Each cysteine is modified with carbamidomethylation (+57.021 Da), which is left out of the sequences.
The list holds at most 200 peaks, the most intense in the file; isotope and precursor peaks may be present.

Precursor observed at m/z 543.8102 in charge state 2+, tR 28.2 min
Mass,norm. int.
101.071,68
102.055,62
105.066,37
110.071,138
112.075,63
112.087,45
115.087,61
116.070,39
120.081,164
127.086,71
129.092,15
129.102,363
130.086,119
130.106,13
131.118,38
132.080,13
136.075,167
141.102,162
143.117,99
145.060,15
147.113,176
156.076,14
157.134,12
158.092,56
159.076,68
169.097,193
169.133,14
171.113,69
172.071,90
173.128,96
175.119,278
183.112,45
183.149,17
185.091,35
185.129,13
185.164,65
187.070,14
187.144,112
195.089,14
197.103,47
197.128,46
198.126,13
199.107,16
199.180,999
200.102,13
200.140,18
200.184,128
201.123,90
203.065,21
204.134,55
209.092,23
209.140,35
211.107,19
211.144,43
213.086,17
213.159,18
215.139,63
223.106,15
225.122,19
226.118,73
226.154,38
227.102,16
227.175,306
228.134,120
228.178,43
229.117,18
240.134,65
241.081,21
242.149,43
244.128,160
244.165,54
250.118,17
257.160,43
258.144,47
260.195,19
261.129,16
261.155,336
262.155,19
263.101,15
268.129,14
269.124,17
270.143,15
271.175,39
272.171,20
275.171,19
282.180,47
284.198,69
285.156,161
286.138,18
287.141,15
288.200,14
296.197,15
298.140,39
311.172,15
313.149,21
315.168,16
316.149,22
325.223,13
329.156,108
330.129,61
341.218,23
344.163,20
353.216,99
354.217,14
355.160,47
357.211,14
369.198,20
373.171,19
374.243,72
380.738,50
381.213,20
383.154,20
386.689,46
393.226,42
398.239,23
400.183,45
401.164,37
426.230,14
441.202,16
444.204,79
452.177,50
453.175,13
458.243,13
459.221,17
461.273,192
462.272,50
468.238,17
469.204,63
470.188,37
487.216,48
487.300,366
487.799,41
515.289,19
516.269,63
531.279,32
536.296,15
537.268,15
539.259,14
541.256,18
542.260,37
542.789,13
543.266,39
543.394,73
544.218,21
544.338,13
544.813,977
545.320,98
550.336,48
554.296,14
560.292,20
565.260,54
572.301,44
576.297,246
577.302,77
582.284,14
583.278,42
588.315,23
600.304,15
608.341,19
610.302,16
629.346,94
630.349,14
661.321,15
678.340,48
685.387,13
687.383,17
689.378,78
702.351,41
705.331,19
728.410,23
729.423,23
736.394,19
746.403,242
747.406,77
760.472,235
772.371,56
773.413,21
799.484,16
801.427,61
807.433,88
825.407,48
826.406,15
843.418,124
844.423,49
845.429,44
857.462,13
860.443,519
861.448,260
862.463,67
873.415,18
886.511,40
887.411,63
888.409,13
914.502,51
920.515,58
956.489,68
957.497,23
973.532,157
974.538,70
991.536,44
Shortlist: {"ILNGIDSINK": "near certain"}
Elemental formula: C47H83N13O16
Theoretical neutral mass: 1085.6081 Da
Protein's organism: Homo sapiens
Neutral mass: 1085.606 Da
Order not fixed by the main ion series: none
Ions assigned: 147.113: y1, 261.155: y2, 374.243: y3, 461.273: y4, 576.297: y5, 689.378: y6, 746.403: y7, 860.443: y8, 973.532: y9, 227.175: b2, 341.218: b3, 398.239: b4, 129.102: y1-H2O, 130.086: y1-NH3, 244.128: y2-NH3, 357.211: y3-NH3, 843.418: y8-NH3, 381.213: b4-NH3, 608.341: b6-H2O, 199.180: a2, 285.156: int(LNG), 286.138: int(GID), 298.140: int(IDS-H2O), 315.168: int(SIN), 316.149: int(IDS), 373.171: int(GIDS), 400.183: int(NGID), 130.106: y1-H2O+i, 200.184: a2+i, 228.178: b2+i, 577.302: y5+i, 747.406: y7+i, 844.423: y8-NH3+i, 845.429: y8-NH3+2i, 861.448: y8+i, 974.538: y9+i

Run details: Organism: Homo sapiens. Conditions of this sample: run type: fraction series; strain: MHCC97H; material: cells; health: hepatocellular carcinoma; method: Q Exactive, data-dependent LC-MS/MS. Note that fragmentation was by HCD.